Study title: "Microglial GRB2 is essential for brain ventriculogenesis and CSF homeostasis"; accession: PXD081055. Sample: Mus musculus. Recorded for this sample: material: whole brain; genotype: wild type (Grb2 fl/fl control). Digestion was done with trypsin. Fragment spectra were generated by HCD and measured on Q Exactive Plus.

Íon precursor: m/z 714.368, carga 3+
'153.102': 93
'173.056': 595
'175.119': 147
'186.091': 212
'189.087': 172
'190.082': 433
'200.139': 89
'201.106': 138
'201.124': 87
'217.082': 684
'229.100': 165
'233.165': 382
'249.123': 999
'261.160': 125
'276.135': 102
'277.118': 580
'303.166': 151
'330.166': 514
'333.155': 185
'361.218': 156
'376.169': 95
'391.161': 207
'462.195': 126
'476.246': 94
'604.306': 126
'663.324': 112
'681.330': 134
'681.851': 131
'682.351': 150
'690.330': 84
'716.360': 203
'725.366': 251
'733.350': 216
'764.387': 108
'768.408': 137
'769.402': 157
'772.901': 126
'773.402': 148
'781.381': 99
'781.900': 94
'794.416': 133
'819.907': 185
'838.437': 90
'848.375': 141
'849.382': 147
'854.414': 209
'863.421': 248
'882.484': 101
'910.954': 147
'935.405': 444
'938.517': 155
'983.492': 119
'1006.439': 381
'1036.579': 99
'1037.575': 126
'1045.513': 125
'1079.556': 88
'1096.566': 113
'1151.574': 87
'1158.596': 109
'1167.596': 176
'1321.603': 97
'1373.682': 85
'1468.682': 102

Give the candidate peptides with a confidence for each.
FENAFLSHVISQHQSLLGN
Confidence in the match: 99%

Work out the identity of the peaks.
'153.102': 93 ?
'173.056': 595 y2-NH3
'175.119': 147 ?
'186.091': 212 ?
'189.087': 172 ?
'190.082': 433 y2
'200.139': 89 ?
'201.106': 138 ?
'201.124': 87 ?
'217.082': 684 ?
'229.100': 165 ?
'233.165': 382 ?
'249.123': 999 a2
'261.160': 125 ?
'276.135': 102 ?
'277.118': 580 b2
'303.166': 151 y3
'330.166': 514 ?
'333.155': 185 int NAF
'361.218': 156 ?
'376.169': 95 ?
'391.161': 207 b3
'462.195': 126 b4
'476.246': 94 ?
'604.306': 126 ?
'663.324': 112 ?
'681.330': 134 ?
'681.851': 131 ?
'682.351': 150 ?
'690.330': 84 ?
'716.360': 203 ?
'725.366': 251 ?
'733.350': 216 ?
'764.387': 108 ?
'768.408': 137 y7
'769.402': 157 ?
'772.901': 126 ?
'773.402': 148 ?
'781.381': 99 ?
'781.900': 94 ?
'794.416': 133 ?
'819.907': 185 b14²⁺
'838.437': 90 ?
'848.375': 141 ?
'849.382': 147 ?
'854.414': 209 b15-H2O²⁺
'863.421': 248 b15²⁺
'882.484': 101 ?
'910.954': 147 b16-H2O²⁺
'935.405': 444 ?
'938.517': 155 ?
'983.492': 119 y9
'1006.439': 381 ?
'1036.579': 99 ?
'1037.575': 126 ?
'1045.513': 125 b9
'1079.556': 88 y10-NH3
'1096.566': 113 y10
'1151.574': 87 ?
'1158.596': 109 b10
'1167.596': 176 ?
'1321.603': 97 ?
'1373.682': 85 b12
'1468.682': 102 ?

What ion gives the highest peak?
Identity of m/z 249.123: a2 - the first 2 residues (FE), charge 1+, minus CO.